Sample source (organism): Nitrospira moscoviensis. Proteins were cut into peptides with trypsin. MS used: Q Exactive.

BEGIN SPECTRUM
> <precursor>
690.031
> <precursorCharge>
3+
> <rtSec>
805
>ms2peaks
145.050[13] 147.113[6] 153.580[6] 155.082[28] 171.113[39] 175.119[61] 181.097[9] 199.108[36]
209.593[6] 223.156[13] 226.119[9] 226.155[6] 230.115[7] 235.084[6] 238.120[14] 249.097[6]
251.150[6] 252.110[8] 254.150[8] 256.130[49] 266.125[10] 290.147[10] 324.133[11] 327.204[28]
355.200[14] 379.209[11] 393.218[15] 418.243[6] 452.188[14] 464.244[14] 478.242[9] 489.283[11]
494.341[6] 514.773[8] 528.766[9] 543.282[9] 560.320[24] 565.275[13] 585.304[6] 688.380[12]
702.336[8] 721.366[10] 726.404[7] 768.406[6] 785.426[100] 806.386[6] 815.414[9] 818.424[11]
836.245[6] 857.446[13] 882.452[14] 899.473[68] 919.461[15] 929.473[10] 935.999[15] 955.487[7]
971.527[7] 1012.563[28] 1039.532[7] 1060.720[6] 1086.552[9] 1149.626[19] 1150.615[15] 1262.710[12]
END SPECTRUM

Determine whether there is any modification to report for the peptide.
No modifications to list.

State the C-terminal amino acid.
It is arginine (R).

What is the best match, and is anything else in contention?
1) TPGVGEHQLHINPQAAKDR: 0.99

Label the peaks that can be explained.
155.082 (int PG) | 171.113 (a2) | 175.119 (y1) | 181.097 (b2-18) | 199.108 (b2) | 223.156 (int LH-28) | 226.119 (int PQ) | 238.120 (b3-18) | 251.150 (int LH) | 254.150 (int PGV) | 256.130 (b3) | 266.125 (int HQ) | 290.147 (y2) | 324.133 (int GEH) | 327.204 (a4) | 355.200 (b4) | 379.209 (int HQL) | 393.218 (y7^2) | 418.243 (y3) | 452.188 (int GEHQ) | 489.283 (y4) | 528.766 (b10^2) | 543.282 (y5-17) | 560.320 (y5) | 585.304 (b11^2) | 688.380 (y6) | 768.406 (y7-17) | 785.426 (y7) | 806.386 (b8) | 857.446 (y15^2) | 882.452 (y8-17) | 899.473 (y8) | 919.461 (b9) | 1012.563 (y9) | 1149.626 (y10) | 1262.710 (y11)

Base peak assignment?
The signal at m/z 785.426 corresponds to y7, namely the last 7 residues (PQAAKDR), charge 1+.

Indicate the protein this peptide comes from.
Putative Nitrite oxidoreductase, alpha subunit (NITMOv2_4033, A0A0K2GIJ5), residues 945 to 963 (not unique: other genes encoding it, 4).